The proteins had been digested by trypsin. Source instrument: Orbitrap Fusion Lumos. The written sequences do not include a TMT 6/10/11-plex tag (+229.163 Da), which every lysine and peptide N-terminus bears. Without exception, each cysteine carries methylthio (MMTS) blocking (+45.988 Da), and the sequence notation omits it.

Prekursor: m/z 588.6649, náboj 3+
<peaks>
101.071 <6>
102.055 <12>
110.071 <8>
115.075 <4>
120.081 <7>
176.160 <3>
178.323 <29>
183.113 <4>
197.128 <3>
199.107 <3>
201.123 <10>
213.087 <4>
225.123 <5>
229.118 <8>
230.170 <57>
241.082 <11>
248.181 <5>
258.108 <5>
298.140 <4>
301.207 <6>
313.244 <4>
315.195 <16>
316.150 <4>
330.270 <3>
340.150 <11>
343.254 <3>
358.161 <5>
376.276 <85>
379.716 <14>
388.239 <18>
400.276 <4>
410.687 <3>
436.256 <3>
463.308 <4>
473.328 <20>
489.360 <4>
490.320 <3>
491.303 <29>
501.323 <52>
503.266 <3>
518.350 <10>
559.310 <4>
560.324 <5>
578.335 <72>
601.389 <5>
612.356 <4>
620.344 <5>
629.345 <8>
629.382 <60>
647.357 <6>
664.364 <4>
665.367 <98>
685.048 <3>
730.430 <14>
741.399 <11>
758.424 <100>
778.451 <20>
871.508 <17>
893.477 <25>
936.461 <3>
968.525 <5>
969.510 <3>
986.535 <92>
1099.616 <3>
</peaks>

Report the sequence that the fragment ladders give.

The precursor has m/z 588.6649 and charge 3+, which gives a neutral mass of 1762.973 Da.

Beginning at water plus a proton (19.018), read the y ions from the C-terminus:
y1 376.276: +357.258 = K(+229.16)
y2 491.303: +115.027 = possibly D
y3 578.335: +87.032 = S
y4 665.367: +87.032 = S
y5 778.451: +113.084 = L/I
y6 893.477: +115.026 = D
From the end of the y ladder to the whole peptide (MH+): 870.50 = a stretch of undetermined residues

b ions in order from the N-terminus, measured from a proton (1.007):
b1 301.207: +300.200 = A with the terminal +229.16
b2 388.239: +87.032 = S
b3 501.323: +113.084 = L/I
b4 629.382: +128.059 = Q
b5 758.424: +129.042 = E
b6 871.508: +113.084 = L/I
b7 986.535: +115.027 = D
b8 1099.616: +113.081 = L/I

From these steps alone: ASLQELDLSS[gap 115.027]K. Leu and Ile weigh the same, so both are written L.

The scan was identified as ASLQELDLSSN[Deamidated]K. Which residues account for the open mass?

- N[Deamidated]: calculated 115.027, observed 115.027
Total: 1762.972 Da calculated, 1762.973 Da from the precursor.

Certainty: high, 99%
Peaks accounted for: 758.424 b5, 665.367 y4, 986.535 b7, 376.276 y1, 578.335 y3, 629.382 b4, 230.170 intact tag, 501.323 b3, 491.303 y2, 893.477 y6, 473.328 a3, 778.451 y5, 388.239 b2, 871.508 b6, 730.430 a5, 102.055 imm E, 741.399 b5-NH3, 340.150 internal-ELD-H2O, 201.123 internal-SL, 229.118 internal-LD, 101.071 imm Q, 647.357 y4-H2O, 301.207 b1, 358.161 internal-ELD, 560.324 y3-H2O, 258.108 internal-QE, 601.389 a4, 968.525 b7-H2O, 316.150 internal-DLS, 612.356 b4-NH3, 298.140 internal-DLS-H2O, 183.113 internal-SL-H2O, 969.510 b7-NH3, 1099.616 b8